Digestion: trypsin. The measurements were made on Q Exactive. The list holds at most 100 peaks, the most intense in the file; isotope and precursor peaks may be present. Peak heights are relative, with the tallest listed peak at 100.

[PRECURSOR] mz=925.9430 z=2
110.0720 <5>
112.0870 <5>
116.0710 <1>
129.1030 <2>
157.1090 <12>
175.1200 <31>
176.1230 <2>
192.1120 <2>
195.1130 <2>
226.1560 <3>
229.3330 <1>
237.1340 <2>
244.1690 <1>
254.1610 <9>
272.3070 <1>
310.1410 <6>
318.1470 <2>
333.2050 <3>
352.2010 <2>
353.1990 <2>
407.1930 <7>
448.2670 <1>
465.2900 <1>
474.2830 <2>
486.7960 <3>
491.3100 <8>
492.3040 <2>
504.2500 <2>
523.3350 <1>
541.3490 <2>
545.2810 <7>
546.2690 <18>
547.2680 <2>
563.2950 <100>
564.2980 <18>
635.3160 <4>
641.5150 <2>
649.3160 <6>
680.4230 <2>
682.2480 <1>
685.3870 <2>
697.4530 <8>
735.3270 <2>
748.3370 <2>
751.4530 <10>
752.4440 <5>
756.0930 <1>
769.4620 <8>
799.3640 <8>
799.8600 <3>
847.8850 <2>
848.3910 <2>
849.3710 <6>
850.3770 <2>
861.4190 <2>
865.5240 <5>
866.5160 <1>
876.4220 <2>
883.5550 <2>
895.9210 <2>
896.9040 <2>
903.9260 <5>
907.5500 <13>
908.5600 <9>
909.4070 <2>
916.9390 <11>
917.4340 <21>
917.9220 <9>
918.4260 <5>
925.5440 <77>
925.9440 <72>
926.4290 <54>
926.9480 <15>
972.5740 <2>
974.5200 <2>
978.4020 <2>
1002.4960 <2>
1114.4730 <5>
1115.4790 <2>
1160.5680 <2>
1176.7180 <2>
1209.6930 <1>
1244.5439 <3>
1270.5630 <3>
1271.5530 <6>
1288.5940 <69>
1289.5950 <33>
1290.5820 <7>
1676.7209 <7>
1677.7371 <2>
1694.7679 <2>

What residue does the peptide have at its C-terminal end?
R, arginine.

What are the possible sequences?
RPPPDPVNETGHYTDR, 0.99

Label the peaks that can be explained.
110.07 [imm H]; 112.09 [imm R-NH3]; 157.11 [y1-H2O]; 175.12 [y1]; 176.12 [y1 M+1]; 195.11 [int(PP)]; 237.13 [b2-NH3]; 254.16 [b2]; 310.14 [int(PPD)]; 333.21 [b3-H2O]; 407.19 [int(PPPD)]; 448.27 [b4]; 545.28 [b5-H2O]; 546.27 [b5-NH3]; 547.27 [b5-NH3 M+1]; 563.30 [b5]; 564.30 [b5 M+1]; 649.32 [b12²⁺]; 748.34 [y6]; 799.36 [y14²⁺]; 799.86 [y14²⁺ M+1]; 847.89 [y15²⁺]; 848.39 [y15²⁺ M+1]; 849.37 [y7]; 850.38 [y7 M+1]; 916.94 [precursor-H2O²⁺]; 917.43 [precursor-NH3²⁺]; 925.94 [precursor²⁺]; 1002.50 [b9]; 1160.57 [b11]; 1270.56 [y11-H2O]; 1271.55 [y11-NH3]; 1288.59 [y11]; 1289.60 [y11 M+1]; 1694.77 [y15]